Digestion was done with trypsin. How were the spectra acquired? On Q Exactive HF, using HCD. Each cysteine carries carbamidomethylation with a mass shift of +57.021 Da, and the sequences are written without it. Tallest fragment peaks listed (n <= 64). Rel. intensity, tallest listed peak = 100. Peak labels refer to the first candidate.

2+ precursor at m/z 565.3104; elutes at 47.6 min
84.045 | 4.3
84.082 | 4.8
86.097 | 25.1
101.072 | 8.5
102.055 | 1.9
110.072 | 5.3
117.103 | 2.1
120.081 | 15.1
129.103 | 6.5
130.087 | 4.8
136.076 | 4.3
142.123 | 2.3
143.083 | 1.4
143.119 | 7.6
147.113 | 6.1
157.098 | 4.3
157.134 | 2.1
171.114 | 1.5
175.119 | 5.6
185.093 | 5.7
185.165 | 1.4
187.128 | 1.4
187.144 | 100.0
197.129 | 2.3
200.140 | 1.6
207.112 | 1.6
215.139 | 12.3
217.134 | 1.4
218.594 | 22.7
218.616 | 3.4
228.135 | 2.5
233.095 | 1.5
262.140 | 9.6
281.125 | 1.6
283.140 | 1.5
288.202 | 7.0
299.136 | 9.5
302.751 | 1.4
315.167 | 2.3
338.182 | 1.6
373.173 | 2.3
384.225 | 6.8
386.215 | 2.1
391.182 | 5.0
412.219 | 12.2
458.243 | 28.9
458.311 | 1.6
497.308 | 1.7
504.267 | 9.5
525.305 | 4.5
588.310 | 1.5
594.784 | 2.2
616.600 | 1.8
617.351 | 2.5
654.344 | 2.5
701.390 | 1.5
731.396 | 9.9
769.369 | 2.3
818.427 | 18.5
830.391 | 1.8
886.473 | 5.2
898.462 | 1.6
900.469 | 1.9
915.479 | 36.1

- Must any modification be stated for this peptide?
  No modifications to list.

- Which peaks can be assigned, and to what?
  147.113	y1 +K
262.140	y2 +D
391.182	y3 +E
504.267	y4 +L
617.351	y5 +L
731.396	y6 +N
818.427	y7 +S
915.479	y8 +P
458.243	y8(2+)
215.139	b2 +TI
129.103	y1-18
130.087	y1-17
373.173	y3-18
197.129	b2-18
187.144	a2
157.098	internal PS-28
185.093	internal PS
200.140	internal NL-28
228.135	internal NL
281.125	internal PSN-18
299.136	internal PSN
315.167	internal SNL
412.219	internal IPSN
525.305	internal PSNLL
654.344	internal PSNLLE
84.045	E-18 immonium
84.082	K-17 immonium
86.097	L/I immonium
102.055	E immonium

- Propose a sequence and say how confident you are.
  1. TIPSNLLEDK (0.99)